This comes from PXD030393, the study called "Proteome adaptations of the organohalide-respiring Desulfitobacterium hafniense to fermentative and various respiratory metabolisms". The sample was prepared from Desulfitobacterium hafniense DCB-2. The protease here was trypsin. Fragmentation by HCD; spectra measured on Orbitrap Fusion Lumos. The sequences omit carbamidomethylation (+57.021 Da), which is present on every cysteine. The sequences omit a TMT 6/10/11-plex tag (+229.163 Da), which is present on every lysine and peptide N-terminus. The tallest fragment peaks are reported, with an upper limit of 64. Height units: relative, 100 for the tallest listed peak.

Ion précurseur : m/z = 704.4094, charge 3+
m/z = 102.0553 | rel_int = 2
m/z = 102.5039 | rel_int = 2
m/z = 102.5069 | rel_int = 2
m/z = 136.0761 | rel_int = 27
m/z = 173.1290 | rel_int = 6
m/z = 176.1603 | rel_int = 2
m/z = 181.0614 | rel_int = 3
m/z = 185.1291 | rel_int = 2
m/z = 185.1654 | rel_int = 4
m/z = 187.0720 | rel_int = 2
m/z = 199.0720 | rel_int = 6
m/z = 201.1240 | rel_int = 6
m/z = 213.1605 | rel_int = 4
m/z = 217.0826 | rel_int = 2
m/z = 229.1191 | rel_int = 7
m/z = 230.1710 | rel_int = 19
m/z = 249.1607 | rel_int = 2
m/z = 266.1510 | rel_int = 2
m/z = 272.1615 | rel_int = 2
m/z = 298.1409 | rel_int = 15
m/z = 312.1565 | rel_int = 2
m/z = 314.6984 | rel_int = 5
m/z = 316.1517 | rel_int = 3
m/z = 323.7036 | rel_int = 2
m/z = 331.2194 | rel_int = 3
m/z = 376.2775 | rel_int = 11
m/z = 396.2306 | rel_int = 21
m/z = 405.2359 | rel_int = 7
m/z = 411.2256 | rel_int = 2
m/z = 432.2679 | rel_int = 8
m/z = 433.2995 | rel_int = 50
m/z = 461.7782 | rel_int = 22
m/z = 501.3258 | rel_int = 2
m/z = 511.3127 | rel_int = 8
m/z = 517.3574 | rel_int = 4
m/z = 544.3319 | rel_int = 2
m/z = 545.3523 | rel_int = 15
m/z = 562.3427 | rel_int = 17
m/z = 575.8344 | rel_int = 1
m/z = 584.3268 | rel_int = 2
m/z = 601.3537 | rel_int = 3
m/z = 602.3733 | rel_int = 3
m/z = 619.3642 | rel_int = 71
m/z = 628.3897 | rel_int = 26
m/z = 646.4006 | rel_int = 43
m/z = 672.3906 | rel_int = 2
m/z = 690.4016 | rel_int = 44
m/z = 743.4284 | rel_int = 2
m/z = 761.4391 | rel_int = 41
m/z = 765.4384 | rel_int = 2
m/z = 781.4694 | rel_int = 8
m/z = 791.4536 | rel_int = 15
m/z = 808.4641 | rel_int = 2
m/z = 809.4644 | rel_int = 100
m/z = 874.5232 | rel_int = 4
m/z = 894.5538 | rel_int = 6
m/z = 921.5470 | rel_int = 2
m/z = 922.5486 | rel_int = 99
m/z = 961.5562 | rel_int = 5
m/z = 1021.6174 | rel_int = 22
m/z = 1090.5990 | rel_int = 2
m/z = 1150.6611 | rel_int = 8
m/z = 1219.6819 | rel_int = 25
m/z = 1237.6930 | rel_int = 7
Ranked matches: {"TTITYLVESIAAGEGK": "firm"}
Explained intensity: 89% | Bond coverage: 15 of 15 | Organism: Desulfitobacterium hafniense | Order taken from the database: none
Marked peaks: 102.0553: immonium E, 136.0761: immonium Y, 173.1290: SI-CO internal, 185.1291: IA internal, 185.1654: LV-CO internal, 187.0720: GE internal, 199.0720: ES-H2O internal, 201.1240: SI internal, 213.1605: LV internal, 217.0826: ES internal, 229.1191: VE internal, 230.1710: intact tag, 272.1615: SIA internal, 298.1409: VES-H2O internal, 316.1517: VES internal, 331.2194: b1, 376.2775: y1, 432.2679: b2, 433.2995: y2, 517.3574: a3, 544.3319: y3-H2O, 545.3523: b3, 562.3427: y3, 601.3537: y4-H2O, 619.3642: y4, 628.3897: b4-H2O, 646.4006: b4, 672.3906: y5-H2O, 690.4016: y5, 743.4284: y6-H2O, 761.4391: y6, 781.4694: a5, 791.4536: b5-H2O, 809.4644: b5, 874.5232: y7, 894.5538: a6, 922.5486: b6, 961.5562: y8, 1021.6174: b7, 1090.5990: y9, 1150.6611: b8, 1219.6819: b9-H2O, 1237.6930: b9